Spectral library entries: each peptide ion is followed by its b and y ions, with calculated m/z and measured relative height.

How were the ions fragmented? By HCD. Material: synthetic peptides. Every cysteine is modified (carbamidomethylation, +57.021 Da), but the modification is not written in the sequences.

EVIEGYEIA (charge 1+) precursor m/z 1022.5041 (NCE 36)
203.1390 7 y2
229.1183 100 b2
342.2024 18 b3
471.2449 7 b4
528.2664 9 b5
691.3297 2 b6

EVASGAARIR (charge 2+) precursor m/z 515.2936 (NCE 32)
175.1190 100 y1
229.1183 53 b2
288.2030 16 y2
300.1554 16 b3
322.2036 11 y6 2+
365.7196 12 y7 2+
401.2381 65 y8 2+
444.3041 9 y3
450.7723 95 y9 2+
586.3784 9 y5
643.3998 26 y6
730.4318 54 y7
742.3842 21 b8
801.4689 79 y8
855.4683 19 b9

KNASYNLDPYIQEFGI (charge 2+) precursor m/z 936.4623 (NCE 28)
132.1019 6 y1
189.1234 21 y2
243.1452 2 b2
314.1823 4 b3
336.1918 37 y3
401.2143 10 b4
453.7194 2 b8 2+
465.2344 9 y4
564.2776 13 b5
583.7775 10 b10 2+
593.2930 22 y5
640.3195 14 b11 2+
678.3206 7 b6
704.3488 14 b12 2+
706.3770 5 y6
768.8701 33 b13 2+
791.4046 30 b7
842.4043 6 b14 2+
870.9150 3 b15 2+
906.4316 100 b8
966.4931 25 y8
1003.4843 3 b9
1081.5200 4 y9
1166.5476 43 b10
1279.6317 41 b11
1407.6903 9 b12
1536.7329 4 b13

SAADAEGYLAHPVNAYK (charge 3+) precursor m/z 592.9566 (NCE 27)
147.1128 17 y1
159.0764 92 b2
230.1135 20 b3
310.1761 9 y2
345.1405 12 b4
381.2133 4 y3
414.7218 5 y7 2+
416.1776 5 b5
495.2562 5 y4
506.7823 13 y9 2+
588.3140 8 y10 2+
594.3246 3 y5
616.8248 55 y11 2+
681.3461 42 y12 2+
691.3774 43 y6
698.8282 2 b14 2+
716.8646 59 y13 2+
774.3781 65 y14 2+
809.8966 100 y15 2+
828.4363 21 y7
845.4152 5 y16 2+
899.4734 18 y8
1012.5574 13 y9
1175.6207 4 y10
1232.6422 6 y11
1361.6848 2 y12

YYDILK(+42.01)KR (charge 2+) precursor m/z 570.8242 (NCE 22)
175.1190 15 y1
303.2139 15 y2
327.1339 29 b2
350.2474 7 y5 2+
407.7609 53 y6 2+
442.1609 45 b3
473.3195 24 y3
489.2926 38 y7 2+
555.2449 14 b4
586.4035 53 y4
699.4875 37 y5
814.5145 100 y6
977.5778 14 y7

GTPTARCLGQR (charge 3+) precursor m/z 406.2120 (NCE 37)
159.0764 14 b2
175.1190 38 y1
360.1990 15 y3
395.2111 5 y6 2+
430.7296 29 y7 2+
473.2831 7 y4
481.2534 100 y8 2+
529.7798 46 y9 2+
633.3137 21 y5

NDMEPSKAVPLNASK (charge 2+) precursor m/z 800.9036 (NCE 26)
147.1128 8 y1
230.0771 22 b2
234.1448 19 y2
305.1819 13 y3
361.1176 36 b3
419.2249 10 y4
490.1602 42 b4
556.3271 50 y11 2+
620.8484 14 y12 2+
629.3617 93 y6
648.8163 2 b12 2+
684.3348 7 b13 2+
686.3687 66 y13 2+
727.8508 2 b14 2+
728.4301 12 y7
743.8821 7 y14 2+
799.4672 25 y8
802.3400 5 b7
873.3771 11 b8
927.5622 2 y9
972.4455 61 b9
1014.5942 6 y10
1111.6470 100 y11
1182.5823 6 b11
1240.6896 10 y12
1296.6252 5 b12
1367.6624 5 b13
1454.6945 4 b14

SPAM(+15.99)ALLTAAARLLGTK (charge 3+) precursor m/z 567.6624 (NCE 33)
147.1128 34 y1
185.0921 73 b2
248.1605 10 y2
256.1292 51 b3
305.1819 25 y3
379.7478 5 y7 2+
415.2664 10 y8 2+
418.2660 8 y4
450.7849 11 y9 2+
474.2017 15 b5
501.3087 37 y10 2+
531.3501 4 y5
557.8508 52 y11 2+
585.8186 5 b12 2+
587.2858 11 b6
614.3928 56 y12 2+
642.3607 9 b13 2+
649.9114 100 y13 2+
687.4512 6 y6
700.3698 4 b7
723.4291 53 y14 2+
758.4883 16 y7
758.9476 65 y15 2+
777.9373 9 b16 2+
807.4740 4 y16 2+
829.5254 32 y8
900.5625 38 y9
1001.6102 62 y10
1114.6942 28 y11
1227.7783 5 y12
1298.8154 5 y13

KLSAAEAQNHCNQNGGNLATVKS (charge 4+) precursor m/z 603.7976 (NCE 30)
106.0499 87 y1
234.1448 58 y2
242.1863 8 b2
300.6712 2 b6 2+
309.6947 2 y6 2+
329.2183 5 b3
333.2133 18 y3
336.1898 8 b7 2+
400.2554 12 b4
434.2609 67 y4
442.2069 5 b12 3+
471.2926 12 b5
484.8931 18 b13 3+
505.2980 100 y5
522.9074 8 b14 3+
525.7700 5 b10 2+
541.9146 25 b15 3+
560.9218 5 b16 3+
598.9360 5 b17 3+
605.7853 10 b11 2+
618.3821 25 y6
636.6307 35 b18 3+
662.8068 38 b12 2+
726.8361 45 b13 2+
732.4250 18 y7
750.3546 8 y14 2+
783.8575 20 b14 2+
789.4465 12 y8
799.4308 5 b8
812.3682 12 b15 2+
840.8790 23 b16 2+
846.4680 30 y9
897.9005 63 b17 2+
913.4738 5 b9
954.4425 8 b18 2+
960.5109 10 y10

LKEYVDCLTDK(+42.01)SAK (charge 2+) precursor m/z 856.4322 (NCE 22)
147.1128 13 y1
242.1863 67 b2
305.1819 16 y3
371.2289 28 b3
475.2875 66 y4
534.2922 18 b4
633.3607 55 b5
691.3621 17 y6
748.3876 52 b6
799.8901 30 y13 2+
964.4768 73 y8
1079.5038 100 y9
1178.5721 28 y10
1341.6355 56 y11
1470.6781 88 y12

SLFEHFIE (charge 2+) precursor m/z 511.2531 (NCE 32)
148.0604 89 y1
201.1234 82 b2
545.2719 61 y4
614.2933 48 b5
674.3144 100 y5
761.3617 80 b6
821.3828 94 y6
874.4457 17 b7

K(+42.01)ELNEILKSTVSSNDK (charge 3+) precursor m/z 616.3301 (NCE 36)
147.1128 25 y1
262.1397 22 y2
300.1554 53 b2
376.1827 18 y3
413.2395 23 b3
463.2147 25 y4
483.2485 19 y9 2+
527.2824 8 b4
539.7906 4 y10 2+
550.2467 59 y5
596.3326 7 y11 2+
649.3151 28 y6
656.3250 41 b5
660.8539 5 y12 2+
717.8754 17 y13 2+
750.3629 28 y7
769.4091 10 b6
774.4174 24 y14 2+
837.3948 100 y8
838.9387 14 y15 2+
965.4898 57 y9
1078.5739 39 y10
1191.6580 8 y11
1320.7006 3 y12

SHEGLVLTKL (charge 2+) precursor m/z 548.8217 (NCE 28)
132.1019 9 y1
225.0982 100 b2
260.1969 44 y2
354.1408 36 b3
361.2445 29 y3
368.7030 2 b7 2+
411.1623 9 b4
419.2269 5 b8 2+
474.3286 13 y4
483.2744 14 b9 2+
505.3057 26 y9 2+
524.2463 32 b5
573.3970 7 y5
623.3148 55 b6
686.4811 3 y6
736.3988 54 b7
743.5026 31 y7
837.4465 46 b8
872.5452 62 y8
965.5414 8 b9